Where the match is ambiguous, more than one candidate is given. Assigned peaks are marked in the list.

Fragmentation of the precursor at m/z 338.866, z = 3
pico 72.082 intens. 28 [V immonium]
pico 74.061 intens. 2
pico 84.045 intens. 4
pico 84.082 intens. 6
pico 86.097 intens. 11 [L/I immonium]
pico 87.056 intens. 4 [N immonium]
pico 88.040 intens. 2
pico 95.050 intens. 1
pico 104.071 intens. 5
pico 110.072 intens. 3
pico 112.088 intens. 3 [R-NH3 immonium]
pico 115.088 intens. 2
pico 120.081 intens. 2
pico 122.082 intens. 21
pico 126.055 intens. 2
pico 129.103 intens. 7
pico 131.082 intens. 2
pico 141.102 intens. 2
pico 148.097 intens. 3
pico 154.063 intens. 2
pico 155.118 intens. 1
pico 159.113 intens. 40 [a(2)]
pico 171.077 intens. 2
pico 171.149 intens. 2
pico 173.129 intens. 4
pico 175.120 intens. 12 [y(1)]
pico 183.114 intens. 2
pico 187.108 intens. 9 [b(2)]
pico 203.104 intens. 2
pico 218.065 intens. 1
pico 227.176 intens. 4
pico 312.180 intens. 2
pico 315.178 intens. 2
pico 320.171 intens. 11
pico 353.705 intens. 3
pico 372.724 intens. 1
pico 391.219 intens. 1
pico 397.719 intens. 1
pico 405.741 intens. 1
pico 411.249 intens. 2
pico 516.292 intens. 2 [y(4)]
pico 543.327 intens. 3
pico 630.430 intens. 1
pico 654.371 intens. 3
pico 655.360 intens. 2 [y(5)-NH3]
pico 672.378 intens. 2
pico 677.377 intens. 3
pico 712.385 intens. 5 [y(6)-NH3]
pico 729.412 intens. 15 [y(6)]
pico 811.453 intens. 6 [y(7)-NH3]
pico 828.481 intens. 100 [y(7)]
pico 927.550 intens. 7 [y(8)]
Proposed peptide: SVVGRNLNR, 99%
Mods: none | Intensity explained: 67% | Bonds covered: 5 of 8 | Protein match: Sorting nexin-33 (SNX33, Q8WV41) | Position in protein: 177-185

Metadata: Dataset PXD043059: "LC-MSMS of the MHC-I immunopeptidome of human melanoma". Sample organism: Homo sapiens. Tissue or cell lysis in CHAPS buffer, MHC I immunoprecipitation with W6/32 antibody beads, acid elution, C18 stage-tip peptide isolation; nanoLC-MS/MS on Orbitrap (Q Exactive HF / HF-X), positive mode, data-dependent acquisition. Undigested sample; no protease applied.